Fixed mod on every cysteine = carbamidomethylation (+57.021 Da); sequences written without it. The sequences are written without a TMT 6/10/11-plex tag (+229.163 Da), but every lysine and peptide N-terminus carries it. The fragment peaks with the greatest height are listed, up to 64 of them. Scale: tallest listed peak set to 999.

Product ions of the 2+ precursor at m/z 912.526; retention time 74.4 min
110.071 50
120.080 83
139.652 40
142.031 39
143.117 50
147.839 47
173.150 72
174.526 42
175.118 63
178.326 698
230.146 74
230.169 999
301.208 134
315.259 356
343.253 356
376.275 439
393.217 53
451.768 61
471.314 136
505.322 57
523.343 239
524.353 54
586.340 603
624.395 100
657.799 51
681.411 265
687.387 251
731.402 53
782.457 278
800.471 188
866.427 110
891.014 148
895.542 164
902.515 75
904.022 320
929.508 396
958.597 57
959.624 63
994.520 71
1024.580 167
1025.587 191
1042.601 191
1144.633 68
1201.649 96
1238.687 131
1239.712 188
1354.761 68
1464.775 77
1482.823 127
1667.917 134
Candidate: IQDTIEITGTFK
P(correct): 99%
Lower-ranked matches: none found
Species: Homo sapiens; Precursor neutral mass: 1823.037 Da
Identified fragments: 120.08 [imm F], 230.17 [intact tag], 315.26 [a1], 343.25 [b1], 376.28 [y1], 471.31 [b2], 523.34 [y2], 586.34 [b3], 624.40 [y3], 681.41 [y4], 687.39 [b4], 782.46 [y5], 800.47 [b5], 895.54 [y6], 904.02 [precursor-NH3++], 929.51 [b6], 1024.58 [y7], 1025.59 [y7 iso1], 1042.60 [b7], 1464.78 [y11-NH3]

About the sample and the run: Material from Homo sapiens was analysed. Experimental condition: material: cultured cells. The protease used was trypsin. MS2 spectra: HCD, acquired on Orbitrap Fusion Lumos.